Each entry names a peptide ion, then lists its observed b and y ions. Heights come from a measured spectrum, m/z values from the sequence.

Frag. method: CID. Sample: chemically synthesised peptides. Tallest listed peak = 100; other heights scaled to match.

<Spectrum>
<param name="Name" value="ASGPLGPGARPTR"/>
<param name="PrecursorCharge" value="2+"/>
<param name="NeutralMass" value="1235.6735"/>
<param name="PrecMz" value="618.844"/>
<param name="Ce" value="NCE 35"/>
<peaks>
  <p mass_to_charge="175.119" intensity="8" label="y1"/>
  <p mass_to_charge="216.098" intensity="10" label="b3"/>
  <p mass_to_charge="276.167" intensity="5" label="y2"/>
  <p mass_to_charge="313.151" intensity="10" label="b4"/>
  <p mass_to_charge="329.193" intensity="9" label="y6^2"/>
  <p mass_to_charge="373.219" intensity="95" label="y3"/>
  <p mass_to_charge="377.720" intensity="21" label="y7^2"/>
  <p mass_to_charge="406.230" intensity="32" label="y8^2"/>
  <p mass_to_charge="426.235" intensity="12" label="b5"/>
  <p mass_to_charge="481.264" intensity="12" label="b11^2"/>
  <p mass_to_charge="483.256" intensity="17" label="b6"/>
  <p mass_to_charge="511.299" intensity="64" label="y10^2"/>
  <p mass_to_charge="529.320" intensity="10" label="y4"/>
  <p mass_to_charge="531.788" intensity="21" label="b12^2"/>
  <p mass_to_charge="539.809" intensity="89" label="y11^2"/>
  <p mass_to_charge="580.309" intensity="15" label="b7"/>
  <p mass_to_charge="583.325" intensity="32" label="y12^2"/>
  <p mass_to_charge="600.358" intensity="91" label="y5"/>
  <p mass_to_charge="637.330" intensity="7" label="b8"/>
  <p mass_to_charge="657.379" intensity="5" label="y6"/>
  <p mass_to_charge="708.367" intensity="9" label="b9"/>
  <p mass_to_charge="754.432" intensity="31" label="y7"/>
  <p mass_to_charge="811.453" intensity="20" label="y8"/>
  <p mass_to_charge="864.469" intensity="100" label="b10"/>
  <p mass_to_charge="924.537" intensity="3" label="y9"/>
  <p mass_to_charge="961.521" intensity="9" label="b11"/>
  <p mass_to_charge="1021.590" intensity="10" label="y10"/>
  <p mass_to_charge="1062.569" intensity="51" label="b12"/>
  <p mass_to_charge="1078.612" intensity="2" label="y11"/>
  <p mass_to_charge="1165.644" intensity="1" label="y12"/>
</peaks>
</Spectrum>

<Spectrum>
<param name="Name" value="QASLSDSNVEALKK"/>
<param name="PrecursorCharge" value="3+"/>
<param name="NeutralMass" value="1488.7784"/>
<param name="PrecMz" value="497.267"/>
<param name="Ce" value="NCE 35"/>
<peaks>
  <p mass_to_charge="147.113" intensity="1" label="y1"/>
  <p mass_to_charge="200.103" intensity="2" label="b2"/>
  <p mass_to_charge="230.168" intensity="1" label="y4^2"/>
  <p mass_to_charge="275.208" intensity="1" label="y2"/>
  <p mass_to_charge="287.135" intensity="1" label="b3"/>
  <p mass_to_charge="294.689" intensity="1" label="y5^2"/>
  <p mass_to_charge="344.224" intensity="1" label="y6^2"/>
  <p mass_to_charge="388.292" intensity="1" label="y3"/>
  <p mass_to_charge="400.219" intensity="1" label="b4"/>
  <p mass_to_charge="401.245" intensity="2" label="y7^2"/>
  <p mass_to_charge="444.761" intensity="16" label="y8^2"/>
  <p mass_to_charge="459.329" intensity="2" label="y4"/>
  <p mass_to_charge="487.251" intensity="1" label="b5"/>
  <p mass_to_charge="502.275" intensity="4" label="y9^2"/>
  <p mass_to_charge="545.791" intensity="100" label="y10^2"/>
  <p mass_to_charge="588.372" intensity="6" label="y5"/>
  <p mass_to_charge="602.278" intensity="13" label="b6"/>
  <p mass_to_charge="602.333" intensity="13" label="y11^2"/>
  <p mass_to_charge="645.849" intensity="26" label="y12^2"/>
  <p mass_to_charge="672.344" intensity="2" label="b13^2"/>
  <p mass_to_charge="681.367" intensity="3" label="y13^2"/>
  <p mass_to_charge="687.440" intensity="1" label="y6"/>
  <p mass_to_charge="689.310" intensity="1" label="b7"/>
  <p mass_to_charge="801.483" intensity="1" label="y7"/>
  <p mass_to_charge="803.353" intensity="1" label="b8"/>
  <p mass_to_charge="888.515" intensity="1" label="y8"/>
  <p mass_to_charge="1090.574" intensity="1" label="y10"/>
  <p mass_to_charge="1102.501" intensity="1" label="b11"/>
  <p mass_to_charge="1215.585" intensity="1" label="b12"/>
</peaks>
</Spectrum>

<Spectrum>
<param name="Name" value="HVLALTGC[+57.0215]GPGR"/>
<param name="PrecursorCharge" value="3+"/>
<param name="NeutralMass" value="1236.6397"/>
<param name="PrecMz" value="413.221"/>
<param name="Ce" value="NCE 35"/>
<peaks>
  <p mass_to_charge="165.100" intensity="4" label="y3^2"/>
  <p mass_to_charge="175.119" intensity="2" label="y1"/>
  <p mass_to_charge="193.611" intensity="5" label="y4^2"/>
  <p mass_to_charge="211.132" intensity="1" label="b4^2"/>
  <p mass_to_charge="232.140" intensity="4" label="y2"/>
  <p mass_to_charge="237.135" intensity="4" label="b2"/>
  <p mass_to_charge="267.674" intensity="2" label="b5^2"/>
  <p mass_to_charge="273.626" intensity="29" label="y5^2"/>
  <p mass_to_charge="302.137" intensity="42" label="y6^2"/>
  <p mass_to_charge="318.197" intensity="25" label="b6^2"/>
  <p mass_to_charge="329.193" intensity="33" label="y3"/>
  <p mass_to_charge="346.708" intensity="24" label="b7^2"/>
  <p mass_to_charge="350.219" intensity="2" label="b3"/>
  <p mass_to_charge="352.661" intensity="47" label="y7^2"/>
  <p mass_to_charge="386.215" intensity="100" label="y4"/>
  <p mass_to_charge="409.203" intensity="1" label="y8^2"/>
  <p mass_to_charge="421.256" intensity="12" label="b4"/>
  <p mass_to_charge="426.723" intensity="35" label="b8^2"/>
  <p mass_to_charge="444.721" intensity="1" label="y9^2"/>
  <p mass_to_charge="455.234" intensity="11" label="b9^2"/>
  <p mass_to_charge="501.263" intensity="1" label="y10^2"/>
  <p mass_to_charge="503.761" intensity="1" label="b10^2"/>
  <p mass_to_charge="532.271" intensity="1" label="b11^2"/>
  <p mass_to_charge="534.340" intensity="41" label="b5"/>
  <p mass_to_charge="546.245" intensity="58" label="y5"/>
  <p mass_to_charge="603.267" intensity="30" label="y6"/>
  <p mass_to_charge="635.388" intensity="24" label="b6"/>
  <p mass_to_charge="692.409" intensity="11" label="b7"/>
  <p mass_to_charge="704.314" intensity="5" label="y7"/>
  <p mass_to_charge="817.398" intensity="1" label="y8"/>
  <p mass_to_charge="852.440" intensity="2" label="b8"/>
  <p mass_to_charge="888.436" intensity="1" label="y9"/>
  <p mass_to_charge="909.461" intensity="1" label="b9"/>
</peaks>
</Spectrum>

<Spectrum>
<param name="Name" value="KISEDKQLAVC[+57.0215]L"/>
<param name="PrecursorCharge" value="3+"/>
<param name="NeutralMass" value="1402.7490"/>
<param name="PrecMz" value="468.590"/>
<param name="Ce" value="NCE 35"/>
<peaks>
  <p mass_to_charge="132.102" intensity="1" label="y1"/>
  <p mass_to_charge="242.186" intensity="1" label="b2"/>
  <p mass_to_charge="287.148" intensity="1" label="b5^2"/>
  <p mass_to_charge="292.133" intensity="29" label="y2"/>
  <p mass_to_charge="329.218" intensity="1" label="b3"/>
  <p mass_to_charge="351.195" intensity="1" label="b6^2"/>
  <p mass_to_charge="391.201" intensity="6" label="y3"/>
  <p mass_to_charge="415.224" intensity="1" label="b7^2"/>
  <p mass_to_charge="416.241" intensity="1" label="y7^2"/>
  <p mass_to_charge="458.261" intensity="3" label="b4"/>
  <p mass_to_charge="462.238" intensity="2" label="y4"/>
  <p mass_to_charge="473.755" intensity="1" label="y8^2"/>
  <p mass_to_charge="507.285" intensity="19" label="b9^2"/>
  <p mass_to_charge="538.276" intensity="1" label="y9^2"/>
  <p mass_to_charge="556.819" intensity="64" label="b10^2"/>
  <p mass_to_charge="573.288" intensity="1" label="b5"/>
  <p mass_to_charge="575.322" intensity="1" label="y5"/>
  <p mass_to_charge="581.792" intensity="1" label="y10^2"/>
  <p mass_to_charge="636.834" intensity="100" label="b11^2"/>
  <p mass_to_charge="701.383" intensity="1" label="b6"/>
  <p mass_to_charge="703.381" intensity="1" label="y6"/>
  <p mass_to_charge="829.441" intensity="1" label="b7"/>
  <p mass_to_charge="831.476" intensity="1" label="y7"/>
  <p mass_to_charge="942.525" intensity="1" label="b8"/>
  <p mass_to_charge="1013.563" intensity="1" label="b9"/>
</peaks>
</Spectrum>